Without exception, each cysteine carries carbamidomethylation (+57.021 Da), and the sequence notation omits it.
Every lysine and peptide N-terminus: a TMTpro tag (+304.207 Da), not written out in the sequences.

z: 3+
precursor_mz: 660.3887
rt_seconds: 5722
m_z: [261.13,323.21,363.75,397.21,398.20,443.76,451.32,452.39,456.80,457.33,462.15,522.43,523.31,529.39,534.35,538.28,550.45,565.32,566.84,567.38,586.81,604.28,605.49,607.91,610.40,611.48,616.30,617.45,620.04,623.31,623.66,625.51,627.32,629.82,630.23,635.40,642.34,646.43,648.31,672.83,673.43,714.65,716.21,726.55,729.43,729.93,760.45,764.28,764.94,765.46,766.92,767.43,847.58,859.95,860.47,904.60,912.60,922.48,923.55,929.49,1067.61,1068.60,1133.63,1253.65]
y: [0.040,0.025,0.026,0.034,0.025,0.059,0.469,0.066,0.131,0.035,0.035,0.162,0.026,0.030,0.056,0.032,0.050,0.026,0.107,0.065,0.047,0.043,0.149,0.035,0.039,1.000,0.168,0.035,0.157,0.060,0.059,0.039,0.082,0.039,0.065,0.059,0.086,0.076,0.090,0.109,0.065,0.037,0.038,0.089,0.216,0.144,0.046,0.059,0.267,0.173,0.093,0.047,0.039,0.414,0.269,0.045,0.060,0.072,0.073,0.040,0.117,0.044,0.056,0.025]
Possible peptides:
#1 YPFEAYGVLIAK | 90%
Mods: only the fixed ones | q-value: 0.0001 | Protein match: Aminopeptidase N (KY5_5922, A0A291QGK6) | Location: 287-298
Fragment matches: {"y1": 451.32, "y2": 522.43, "y3": 635.40, "y5": 847.58, "y6": 904.60, "y7": 1067.61, "y7^2": 534.35, "b2": 565.32, "b5": 912.60, "b5^2": 456.80, "b6^2": 538.28, "b7^2": 566.84, "b8^2": 616.30, "b9^2": 672.83, "b10^2": 729.43, "b11^2": 764.94, "y1+i": 452.39, "y2+i": 523.31, "y7+i": 1068.60}

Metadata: The biological source of the sample is Streptomyces formicae. Conditions of this sample: material: whole-cell biomass; medium: SFM agar; time: 5 days growth. The protease here was trypsin. Fragment spectra were generated by CID and measured on Orbitrap Eclipse. The fragment scans are low resolution (about ±0.5 m/z).